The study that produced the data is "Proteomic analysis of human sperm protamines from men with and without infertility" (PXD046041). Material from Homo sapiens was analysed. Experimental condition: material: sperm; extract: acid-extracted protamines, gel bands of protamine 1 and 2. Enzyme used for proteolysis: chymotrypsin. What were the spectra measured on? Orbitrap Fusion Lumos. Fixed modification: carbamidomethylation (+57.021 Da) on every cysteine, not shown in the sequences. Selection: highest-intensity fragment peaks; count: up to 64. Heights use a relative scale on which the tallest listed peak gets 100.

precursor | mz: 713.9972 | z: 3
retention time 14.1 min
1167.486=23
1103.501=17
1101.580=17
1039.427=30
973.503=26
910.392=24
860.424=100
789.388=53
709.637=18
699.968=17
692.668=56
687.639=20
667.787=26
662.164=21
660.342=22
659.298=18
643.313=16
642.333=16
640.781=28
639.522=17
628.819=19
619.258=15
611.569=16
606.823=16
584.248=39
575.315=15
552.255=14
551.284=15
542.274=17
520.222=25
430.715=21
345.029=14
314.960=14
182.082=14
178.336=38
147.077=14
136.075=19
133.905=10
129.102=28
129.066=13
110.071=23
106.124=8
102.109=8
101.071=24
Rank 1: NNM[Oxidation]RSQYEQLAEQNRKD [90%]
Theoretical neutral mass: 2138.9763 Da
Precursor mass error: -3.1 ppm
Intensity explained: 61%
Bond coverage: 7 of 16
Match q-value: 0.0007
Source protein: Keratin, type I cytoskeletal 10 (KRT10, P13645)
Species: Homo sapiens
Termini: one end was not made by the enzyme
Peak labels: Imm-Q (101.07) | Imm-Y (136.08) | y7++ (430.72) | b8++ (520.22) | y9-H2O++ (542.27) | y9++ (551.28) | b9++ (584.25) | b5+ (619.26) | b10++ (640.78) | y5-H2O+ (642.33) | y5-NH3+ (643.31) | y5+ (660.34) | b11-NH3++ (667.79) | p-CH4SO+++ (692.67) | y6+ (789.39) | y7+ (860.42) | b7+ (910.39) | y8+ (973.50) | b8+ (1039.43) | y9+ (1101.58) | b9+ (1167.49)